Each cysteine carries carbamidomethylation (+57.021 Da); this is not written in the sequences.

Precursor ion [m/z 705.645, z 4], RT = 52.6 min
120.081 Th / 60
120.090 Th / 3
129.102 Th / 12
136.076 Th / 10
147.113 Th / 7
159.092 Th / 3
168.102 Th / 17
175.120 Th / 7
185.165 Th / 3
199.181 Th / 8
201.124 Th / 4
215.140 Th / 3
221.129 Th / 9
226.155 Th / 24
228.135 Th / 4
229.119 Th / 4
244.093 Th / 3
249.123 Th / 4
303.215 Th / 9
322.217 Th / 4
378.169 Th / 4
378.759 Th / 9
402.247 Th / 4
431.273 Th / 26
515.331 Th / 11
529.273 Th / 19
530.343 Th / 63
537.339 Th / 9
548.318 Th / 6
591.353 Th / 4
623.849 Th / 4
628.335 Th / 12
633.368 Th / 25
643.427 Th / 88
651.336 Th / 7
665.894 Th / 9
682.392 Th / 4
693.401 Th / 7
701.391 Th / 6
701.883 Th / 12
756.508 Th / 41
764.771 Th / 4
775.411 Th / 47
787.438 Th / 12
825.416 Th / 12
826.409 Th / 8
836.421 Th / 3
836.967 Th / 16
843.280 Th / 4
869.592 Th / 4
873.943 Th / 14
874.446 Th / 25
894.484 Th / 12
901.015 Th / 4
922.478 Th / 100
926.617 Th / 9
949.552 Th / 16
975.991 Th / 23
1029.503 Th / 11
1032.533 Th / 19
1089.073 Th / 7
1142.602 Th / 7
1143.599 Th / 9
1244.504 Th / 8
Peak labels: 147.113: y1 +K | 303.215: y2 +R | 431.273: y3 +Q | 530.343: y4 +V | 643.427: y5 +L | 322.217: y5(2+) | 756.508: y6 +I | 378.759: y6(2+) | 869.592: y7 +L | 926.617: y8 +G | 537.339: y9(2+) +F | 665.894: y12(2+) +AGE | 787.438: y14(2+) +NE | 836.967: y15(2+) +V | 901.015: y16(2+) +K | 949.552: y17(2+) +P | 633.368: y17(3+) | 682.392: y18(3+) +F | 201.124: b2 +SL | 529.273: b5 +RGD | 628.335: b6 +V | 775.411: b7 +F | 922.478: b8 +F | 623.849: b11(2+) +PKV | 873.943: b16(2+) | 975.991: b18(2+) +FG | 1032.533: b19(2+) +L | 1089.073: b20(2+) +I | 129.102: y1-H2O | 894.484: a8 | 701.391: p-NH3(4+) | 226.155: int. PK | 228.135: int. VQ | 244.093: int. NE | 120.081: immonium F | 874.446: b16(2+)+i
Possible peptides:
  SLRGDVFFPKVNEAGEFGLILVQRK (near certain, 99%)
Mods: none; Chemical formula: C130H207N35O35; Theoretical neutral mass: 2818.5494 Da; Share of listed intensity explained: 80%; Cleavages seen: 18 of 24; Order taken from the database: S1-L2, R3-D5, N12-E13, A14-E16

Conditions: In terms of species, the sample is from Homo sapiens. The proteins were cleaved with trypsin. Fragmentation was carried out by HCD.